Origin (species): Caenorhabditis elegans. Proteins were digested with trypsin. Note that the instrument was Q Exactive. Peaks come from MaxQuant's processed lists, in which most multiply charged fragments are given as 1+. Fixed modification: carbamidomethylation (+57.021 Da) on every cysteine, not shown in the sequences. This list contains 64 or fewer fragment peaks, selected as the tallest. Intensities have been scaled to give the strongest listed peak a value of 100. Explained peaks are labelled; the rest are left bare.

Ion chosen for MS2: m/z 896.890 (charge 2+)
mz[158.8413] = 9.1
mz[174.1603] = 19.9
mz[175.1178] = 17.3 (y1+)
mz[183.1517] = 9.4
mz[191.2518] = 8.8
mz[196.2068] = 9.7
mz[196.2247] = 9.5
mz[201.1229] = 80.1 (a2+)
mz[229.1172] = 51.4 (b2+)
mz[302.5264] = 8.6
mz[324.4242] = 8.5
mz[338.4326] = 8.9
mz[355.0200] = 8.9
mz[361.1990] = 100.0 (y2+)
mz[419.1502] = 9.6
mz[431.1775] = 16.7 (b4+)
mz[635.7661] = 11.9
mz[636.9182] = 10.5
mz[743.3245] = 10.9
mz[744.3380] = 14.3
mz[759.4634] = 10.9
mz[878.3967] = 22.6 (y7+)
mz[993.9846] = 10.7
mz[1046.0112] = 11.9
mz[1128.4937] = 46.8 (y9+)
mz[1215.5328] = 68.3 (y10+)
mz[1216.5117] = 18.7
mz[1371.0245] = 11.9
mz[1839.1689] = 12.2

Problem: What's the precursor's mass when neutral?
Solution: 1791.765 Da; that is (m/z − 1.00728) times 2.

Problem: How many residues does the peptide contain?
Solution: 15 residues long.

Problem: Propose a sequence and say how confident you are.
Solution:
- DIDSFSSYSDISDWR: confident, 99%

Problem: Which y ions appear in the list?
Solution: y1, y2, y7, y9 and y10.